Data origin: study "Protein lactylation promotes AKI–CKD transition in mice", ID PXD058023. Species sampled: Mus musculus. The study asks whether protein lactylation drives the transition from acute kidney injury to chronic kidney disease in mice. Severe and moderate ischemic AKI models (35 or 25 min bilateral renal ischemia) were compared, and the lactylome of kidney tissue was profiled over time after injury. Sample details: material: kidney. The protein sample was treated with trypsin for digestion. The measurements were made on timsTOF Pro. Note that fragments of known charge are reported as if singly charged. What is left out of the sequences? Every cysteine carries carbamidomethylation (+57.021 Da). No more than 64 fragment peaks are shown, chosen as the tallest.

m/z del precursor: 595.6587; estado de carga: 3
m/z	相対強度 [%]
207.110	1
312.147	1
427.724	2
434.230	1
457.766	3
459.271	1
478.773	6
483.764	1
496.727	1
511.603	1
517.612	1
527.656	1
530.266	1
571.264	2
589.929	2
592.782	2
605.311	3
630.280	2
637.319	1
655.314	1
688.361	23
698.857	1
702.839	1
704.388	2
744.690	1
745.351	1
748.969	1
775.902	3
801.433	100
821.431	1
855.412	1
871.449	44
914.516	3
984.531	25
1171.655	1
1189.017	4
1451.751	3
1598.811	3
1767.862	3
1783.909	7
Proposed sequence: KIDQEGK[Lactyl]IPVDTLEK
Posterior probability: 40%
Matched peaks: 457.766 = y8 2+ | 483.764 = b8-H2O 2+ | 605.311 = y5 | 801.433 = y7 | 871.449 = b7 | 914.516 = y8 | 984.531 = b8 | 1171.655 = y10